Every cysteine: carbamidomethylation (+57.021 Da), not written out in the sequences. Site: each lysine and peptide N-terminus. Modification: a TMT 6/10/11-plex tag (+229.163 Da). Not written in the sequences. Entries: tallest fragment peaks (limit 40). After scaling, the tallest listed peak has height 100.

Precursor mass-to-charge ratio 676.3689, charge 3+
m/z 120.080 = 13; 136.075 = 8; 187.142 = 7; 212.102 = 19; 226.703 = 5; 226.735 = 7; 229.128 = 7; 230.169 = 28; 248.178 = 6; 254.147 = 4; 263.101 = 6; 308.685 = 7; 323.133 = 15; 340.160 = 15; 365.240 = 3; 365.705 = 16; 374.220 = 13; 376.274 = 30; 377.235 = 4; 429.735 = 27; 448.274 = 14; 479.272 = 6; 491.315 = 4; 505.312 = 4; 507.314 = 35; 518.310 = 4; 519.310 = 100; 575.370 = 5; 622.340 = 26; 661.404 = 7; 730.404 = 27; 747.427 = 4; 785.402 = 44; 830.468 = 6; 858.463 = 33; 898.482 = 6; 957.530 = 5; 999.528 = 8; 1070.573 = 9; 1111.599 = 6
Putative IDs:
#1 FAAPNQVATIYDMK [0.99]
Modified residues: only the fixed ones; Theoretical neutral mass: 2026.0963 Da; Cleavages seen: 12 of 13; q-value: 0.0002; Measured neutral mass: 2026.085 Da
Assignments:
120.080  Imm-F
136.075  Imm-Y
212.102  internal PN
230.169  whole tag
340.160  internal PNQ
376.274  y1
377.235  b1
448.274  b2
491.315  a3
507.314  y2
519.310  b3
622.340  y3
730.404  b5
785.402  y4
830.468  a6
858.463  b6
898.482  y5
957.530  b7
999.528  y6
1070.573  y7
1111.599  b9-H2O

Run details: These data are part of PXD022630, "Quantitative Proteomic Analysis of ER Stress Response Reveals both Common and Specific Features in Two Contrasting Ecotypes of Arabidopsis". The sample analysed here came from Arabidopsis thaliana. Digestion was done with trypsin. Measured on Q Exactive (HCD).